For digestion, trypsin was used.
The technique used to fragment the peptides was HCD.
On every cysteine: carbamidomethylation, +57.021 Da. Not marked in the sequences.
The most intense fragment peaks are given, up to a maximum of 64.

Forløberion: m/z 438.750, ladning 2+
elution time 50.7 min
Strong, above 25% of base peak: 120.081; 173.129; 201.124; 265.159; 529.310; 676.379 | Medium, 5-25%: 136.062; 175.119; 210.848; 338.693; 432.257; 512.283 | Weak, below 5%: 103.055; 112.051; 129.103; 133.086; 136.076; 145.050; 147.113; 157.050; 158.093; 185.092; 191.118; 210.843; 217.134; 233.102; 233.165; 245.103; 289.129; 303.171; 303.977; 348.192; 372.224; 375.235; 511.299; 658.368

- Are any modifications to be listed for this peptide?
  No.

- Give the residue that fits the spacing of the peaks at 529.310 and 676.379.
  Observed 147.069, residue mass 147.068, matched to phenylalanine (F).

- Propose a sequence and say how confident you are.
  - SLFPGSLR: near certain

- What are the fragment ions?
  120.08 → Imm-F
158.09 → y1-NH3
173.13 → a2
175.12 → y1
201.12 → b2
265.16 → y5 2+
338.69 → y6 2+
348.19 → b3
375.24 → y3
432.26 → y4
511.30 → y5-H2O
512.28 → y5-NH3
529.31 → y5
658.37 → y6-H2O
676.38 → y6

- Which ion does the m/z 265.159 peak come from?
  The annotation at m/z 265.159 is y5 2+, which stands for the last 5 residues (PGSLR), charge 2+.

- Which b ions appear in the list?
  b2 and b3.